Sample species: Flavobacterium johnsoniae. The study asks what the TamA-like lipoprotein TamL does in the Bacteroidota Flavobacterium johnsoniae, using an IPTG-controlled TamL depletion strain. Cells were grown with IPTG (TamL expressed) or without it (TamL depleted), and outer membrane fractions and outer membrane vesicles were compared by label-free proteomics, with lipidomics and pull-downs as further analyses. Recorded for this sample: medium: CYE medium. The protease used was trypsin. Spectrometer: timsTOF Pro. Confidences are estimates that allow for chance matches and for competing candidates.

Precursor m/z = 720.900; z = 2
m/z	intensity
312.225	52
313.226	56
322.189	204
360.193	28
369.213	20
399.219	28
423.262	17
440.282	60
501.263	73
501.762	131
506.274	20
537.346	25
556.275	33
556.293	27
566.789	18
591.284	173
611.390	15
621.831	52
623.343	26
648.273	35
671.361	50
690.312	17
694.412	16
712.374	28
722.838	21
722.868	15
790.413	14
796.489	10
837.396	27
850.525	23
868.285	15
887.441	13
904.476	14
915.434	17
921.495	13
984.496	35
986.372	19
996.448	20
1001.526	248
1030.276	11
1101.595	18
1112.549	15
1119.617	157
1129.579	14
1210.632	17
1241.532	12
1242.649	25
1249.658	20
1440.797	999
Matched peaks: 322.189 y2; 591.284 y5; 360.193 y6(2+); 790.413 y7; 904.476 y8; 1001.526 y9; 501.263 y9(2+); 1129.579 y10; 1242.649 y11; 621.831 y11(2+); 671.361 y12(2+); 312.225 b3; 440.282 b4; 537.346 b5; 850.525 b8; 1119.617 b11; 887.441 y8-NH3; 984.496 y9-NH3; 1112.549 y10-NH3; 556.293 y10-H2O(2+); 423.262 b4-NH3; 1101.595 b11-H2O; 1249.658 b12-NH3; 1440.797 precursor
Assignment: VVIQPNAKPGDFR [confident, 99%]
Modifications: none
Monoisotopic mass: 1439.7885 Da
Explained intensity: 79%
Taxon: Flavobacterium johnsoniae
Specificity: one end was not made by the enzyme
Residues whose order the peaks leave open: P9-D11, F12-R13